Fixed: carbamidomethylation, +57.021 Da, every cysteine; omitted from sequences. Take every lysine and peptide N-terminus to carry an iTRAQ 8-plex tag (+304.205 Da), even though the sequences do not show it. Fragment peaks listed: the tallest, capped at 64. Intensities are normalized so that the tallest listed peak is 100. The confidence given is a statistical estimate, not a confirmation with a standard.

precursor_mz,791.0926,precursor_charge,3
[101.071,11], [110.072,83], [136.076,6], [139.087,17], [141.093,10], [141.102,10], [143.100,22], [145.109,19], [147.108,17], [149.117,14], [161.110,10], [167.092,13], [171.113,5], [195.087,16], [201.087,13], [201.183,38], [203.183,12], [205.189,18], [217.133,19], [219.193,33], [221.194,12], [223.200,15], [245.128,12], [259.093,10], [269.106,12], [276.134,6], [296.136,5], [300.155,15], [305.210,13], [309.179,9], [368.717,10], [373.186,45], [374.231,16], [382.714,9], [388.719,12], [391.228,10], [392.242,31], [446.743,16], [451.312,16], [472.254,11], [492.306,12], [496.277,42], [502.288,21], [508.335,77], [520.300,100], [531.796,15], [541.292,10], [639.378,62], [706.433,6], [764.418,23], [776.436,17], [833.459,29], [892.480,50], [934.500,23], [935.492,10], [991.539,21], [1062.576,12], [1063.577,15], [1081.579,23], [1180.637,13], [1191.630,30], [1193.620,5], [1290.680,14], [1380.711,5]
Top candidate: SQPFQVAEVFTGHMGK (confidence 99%)
Mods: only the fixed ones; Molecular formula: C93[13C]14H167N27[15N]2O29S; Calculated monoisotopic mass: 2370.2616 Da; Intensity explained: 69%; Backbone bonds with an ion: 14 of 15; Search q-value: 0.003; Measured neutral mass: 2370.256 Da; Specificity: one end was not made by the enzyme; Order taken from the database: P3-F4
Peak annotations: 451.312 (y1), 508.335 (y2), 639.378 (y3), 776.436 (y4), 388.719 (y4++), 833.459 (y5), 934.500 (y6), 1081.579 (y7), 541.292 (y7++), 1180.637 (y8), 1380.711 (y10), 392.242 (b1), 520.300 (b2), 764.418 (b4), 892.480 (b5), 991.539 (b6), 1062.576 (b7), 1191.630 (b8), 1290.680 (b9), 1063.577 (y7-H2O), 502.288 (b2-H2O), 492.306 (a2), 167.092 (int(GH-CO)), 171.113 (int(VA)), 195.087 (int(GH)), 201.087 (int(AE)), 217.133 (int(PF-CO)), 245.128 (int(PF)), 269.106 (int(HM)), 276.134 (int(FQ)), 296.136 (int(TGH)), 300.155 (int(VAE)), 373.186 (int(QPF)), 472.254 (int(PFQV)), 101.071 (imm(Q)), 110.072 (imm(H)), 305.210 (intact tag)

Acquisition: Protease for the digest: trypsin. Spectra were acquired on Q Exactive.